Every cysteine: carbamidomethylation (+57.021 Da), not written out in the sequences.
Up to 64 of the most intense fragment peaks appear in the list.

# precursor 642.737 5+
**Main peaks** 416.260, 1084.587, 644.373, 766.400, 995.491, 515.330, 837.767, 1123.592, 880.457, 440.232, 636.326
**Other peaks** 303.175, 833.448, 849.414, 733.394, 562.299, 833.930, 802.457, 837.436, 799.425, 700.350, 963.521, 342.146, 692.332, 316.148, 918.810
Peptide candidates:
1. QVMVLENVSFHHADGPLLVKDFSMVLQR [90%]
Modified residues: none
Intensity explained: 60%
Bonds covered: 11 of 27
Protein match: ATP-binding protein Uup (uup, Q88L06)
Neutral mass: 3208.649 Da
Order taken from the database: Q1-E6, S9-H11, H12-V19, S23-M24, Q27-R28
What each peak is: 303.175 -> y2, 342.146 -> b3-NH3, 416.260 -> y3, 440.232 -> b4-H2O, 515.330 -> y4, 562.299 -> y9^2+, 733.394 -> y6, 766.400 -> y20^3+, 799.425 -> y21^3+, 837.436 -> y22^3+, 880.457 -> y7, 963.521 -> y17^2+, 995.491 -> y8, 1123.592 -> y9

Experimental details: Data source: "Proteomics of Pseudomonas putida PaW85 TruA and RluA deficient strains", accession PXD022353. The sample originates from Pseudomonas putida KT2440. Recorded for this sample: strain: PaW85 (KT2440 isogenic); material: whole cells; genotype: wild type; medium: M9 glucose + casamino acids; time: mid-log phase. Proteins were cut into peptides with trypsin. Run on LTQ Orbitrap XL.